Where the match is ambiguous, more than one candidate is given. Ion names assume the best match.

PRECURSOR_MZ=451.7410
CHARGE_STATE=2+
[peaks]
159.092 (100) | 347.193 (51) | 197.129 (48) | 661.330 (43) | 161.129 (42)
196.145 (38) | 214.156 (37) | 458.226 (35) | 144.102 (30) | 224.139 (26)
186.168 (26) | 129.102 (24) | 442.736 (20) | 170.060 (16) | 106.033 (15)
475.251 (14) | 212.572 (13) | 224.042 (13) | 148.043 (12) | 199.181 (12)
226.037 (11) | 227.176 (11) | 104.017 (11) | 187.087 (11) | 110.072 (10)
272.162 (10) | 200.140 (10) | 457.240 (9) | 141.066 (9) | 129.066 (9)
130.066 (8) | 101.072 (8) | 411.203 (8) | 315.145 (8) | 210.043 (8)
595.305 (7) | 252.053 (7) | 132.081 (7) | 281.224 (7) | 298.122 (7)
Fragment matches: 101.072 a1; 129.102 y1-H2O; 159.092 imm. W; 214.156 a2; 224.139 b2-H2O; 272.162 y2-H2O; 315.145 internal-WQ; 347.193 y3; 411.203 b3-NH3; 442.736 precursor-H2O(2+); 457.240 y4-H2O; 458.226 y4-NH3; 475.251 y4; 595.305 b5-H2O; 661.330 y5
ID: QLWQGE(me)K
Chance of being right: 0.60
Also possible: QLWQGEK(me), 0.25
From protein: Phenylalanine--tRNA ligase beta subunit (pheT, P17922)
Measured neutral mass: 901.467 Da

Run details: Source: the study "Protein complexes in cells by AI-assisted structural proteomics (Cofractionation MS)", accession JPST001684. The origin of the sample is Bacillus subtilis subsp. subtilis str. 168. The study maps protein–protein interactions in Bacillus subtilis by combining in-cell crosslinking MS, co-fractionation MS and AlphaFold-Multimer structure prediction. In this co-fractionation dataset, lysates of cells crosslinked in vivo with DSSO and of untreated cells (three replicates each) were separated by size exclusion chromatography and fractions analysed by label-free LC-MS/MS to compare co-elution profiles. Sample details: strain: 168. Proteins were subjected to digestion with trypsin. Recorded on Q Exactive.